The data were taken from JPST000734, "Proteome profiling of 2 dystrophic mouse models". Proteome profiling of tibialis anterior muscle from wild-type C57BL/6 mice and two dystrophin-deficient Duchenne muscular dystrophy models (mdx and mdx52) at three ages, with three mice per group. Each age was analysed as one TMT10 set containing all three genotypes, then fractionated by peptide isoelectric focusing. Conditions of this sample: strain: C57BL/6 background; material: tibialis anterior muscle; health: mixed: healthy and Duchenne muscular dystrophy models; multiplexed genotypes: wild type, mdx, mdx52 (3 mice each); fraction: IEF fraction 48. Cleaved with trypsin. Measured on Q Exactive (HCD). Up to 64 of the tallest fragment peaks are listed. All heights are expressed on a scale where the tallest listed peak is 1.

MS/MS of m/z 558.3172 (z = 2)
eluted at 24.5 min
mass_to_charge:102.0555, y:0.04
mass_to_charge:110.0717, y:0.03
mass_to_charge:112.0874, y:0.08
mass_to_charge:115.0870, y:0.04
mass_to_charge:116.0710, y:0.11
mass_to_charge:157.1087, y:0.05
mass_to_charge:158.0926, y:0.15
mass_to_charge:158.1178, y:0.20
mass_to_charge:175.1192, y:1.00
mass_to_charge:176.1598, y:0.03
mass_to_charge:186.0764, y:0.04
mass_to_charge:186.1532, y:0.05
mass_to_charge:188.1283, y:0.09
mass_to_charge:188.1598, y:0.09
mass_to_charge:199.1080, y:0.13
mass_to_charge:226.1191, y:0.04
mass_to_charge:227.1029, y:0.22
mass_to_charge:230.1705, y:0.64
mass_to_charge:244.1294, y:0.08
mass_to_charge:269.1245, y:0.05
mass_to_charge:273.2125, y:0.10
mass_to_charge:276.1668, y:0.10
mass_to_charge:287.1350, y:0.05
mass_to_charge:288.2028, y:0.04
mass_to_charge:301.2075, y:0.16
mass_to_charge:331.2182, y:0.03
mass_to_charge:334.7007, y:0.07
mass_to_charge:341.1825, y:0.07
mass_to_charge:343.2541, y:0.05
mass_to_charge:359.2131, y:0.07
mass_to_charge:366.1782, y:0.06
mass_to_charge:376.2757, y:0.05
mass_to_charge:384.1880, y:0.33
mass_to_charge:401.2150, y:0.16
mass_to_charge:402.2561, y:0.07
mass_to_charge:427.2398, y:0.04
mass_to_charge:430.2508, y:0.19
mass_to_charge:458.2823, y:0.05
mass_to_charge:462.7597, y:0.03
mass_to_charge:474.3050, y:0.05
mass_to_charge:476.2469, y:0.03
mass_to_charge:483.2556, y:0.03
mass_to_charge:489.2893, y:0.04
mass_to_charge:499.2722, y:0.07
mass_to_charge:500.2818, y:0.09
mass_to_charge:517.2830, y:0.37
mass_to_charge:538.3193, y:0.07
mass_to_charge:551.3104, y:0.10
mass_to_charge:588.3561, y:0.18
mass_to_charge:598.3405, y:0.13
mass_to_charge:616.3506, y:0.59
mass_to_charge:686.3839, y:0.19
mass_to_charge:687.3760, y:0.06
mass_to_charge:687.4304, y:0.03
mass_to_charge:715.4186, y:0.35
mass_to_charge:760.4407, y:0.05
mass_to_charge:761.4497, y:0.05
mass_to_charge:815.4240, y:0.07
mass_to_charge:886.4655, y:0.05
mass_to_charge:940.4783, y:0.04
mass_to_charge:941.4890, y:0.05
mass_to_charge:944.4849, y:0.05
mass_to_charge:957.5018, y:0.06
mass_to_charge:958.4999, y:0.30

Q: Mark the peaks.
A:
175.1192 → y1
401.2150 → y3
500.2818 → y4
686.3839 → y6
815.4240 → y7
301.2075 → b1
430.2508 → b2
517.2830 → b3
616.3506 → b4
715.4186 → b5
157.1087 → y1-18
158.0926 → y1-17
287.1350 → y2-17
384.1880 → y3-17
483.2556 → y4-17
499.2722 → b3-18
598.3405 → b4-18
273.2125 → a1
402.2561 → a2
489.2893 → a3
588.3561 → a4
199.1080 → int PE-28
227.1029 → int PE
102.0555 → E immonium
112.0874 → R-17 immonium
230.1705 → cleaved tag

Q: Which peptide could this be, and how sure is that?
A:
* [+229.1629]-AESVVPER [confident]

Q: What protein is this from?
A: Diphosphomevalonate decarboxylase (Mvd, Q99JF5), residues 230 to 237.

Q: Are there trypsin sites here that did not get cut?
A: Count: 0.

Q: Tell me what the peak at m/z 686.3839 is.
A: The peak at m/z 686.3839 is y6: the last 6 residues (SVVPER), charge 1+.